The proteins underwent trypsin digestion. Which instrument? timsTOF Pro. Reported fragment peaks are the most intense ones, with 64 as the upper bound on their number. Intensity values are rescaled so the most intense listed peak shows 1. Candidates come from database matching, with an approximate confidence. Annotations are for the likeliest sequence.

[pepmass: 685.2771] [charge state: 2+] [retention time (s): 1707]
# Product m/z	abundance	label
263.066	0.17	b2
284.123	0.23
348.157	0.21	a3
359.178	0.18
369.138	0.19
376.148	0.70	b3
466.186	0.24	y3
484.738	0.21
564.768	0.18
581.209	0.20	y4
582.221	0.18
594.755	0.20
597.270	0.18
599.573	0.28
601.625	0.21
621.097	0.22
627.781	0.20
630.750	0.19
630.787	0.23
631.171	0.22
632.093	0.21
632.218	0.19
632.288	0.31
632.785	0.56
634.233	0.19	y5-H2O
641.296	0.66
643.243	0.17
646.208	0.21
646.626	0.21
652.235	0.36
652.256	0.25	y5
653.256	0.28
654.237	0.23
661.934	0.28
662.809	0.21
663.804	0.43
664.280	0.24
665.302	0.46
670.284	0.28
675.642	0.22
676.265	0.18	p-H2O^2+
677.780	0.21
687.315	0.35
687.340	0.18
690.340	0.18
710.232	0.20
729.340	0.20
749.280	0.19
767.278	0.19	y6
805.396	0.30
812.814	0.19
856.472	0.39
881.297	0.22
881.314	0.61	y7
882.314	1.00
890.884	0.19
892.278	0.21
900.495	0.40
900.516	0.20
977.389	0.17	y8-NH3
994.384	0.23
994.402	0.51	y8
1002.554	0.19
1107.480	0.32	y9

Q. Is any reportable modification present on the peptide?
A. Yes; oxidation on M1 and carbamidomethylation on C10.

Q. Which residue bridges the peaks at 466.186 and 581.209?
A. The step is 115.023; aspartate (D) has residue mass 115.027 and matches it.

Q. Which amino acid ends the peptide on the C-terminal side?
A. It is arginine (R).

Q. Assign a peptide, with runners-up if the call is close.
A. M(ox)DLLNDADMC(cam)R
Confidence: 99%
Close rivals: none close

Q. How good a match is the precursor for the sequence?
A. The error is -5.5 ppm relative to the theoretical m/z of 685.2809.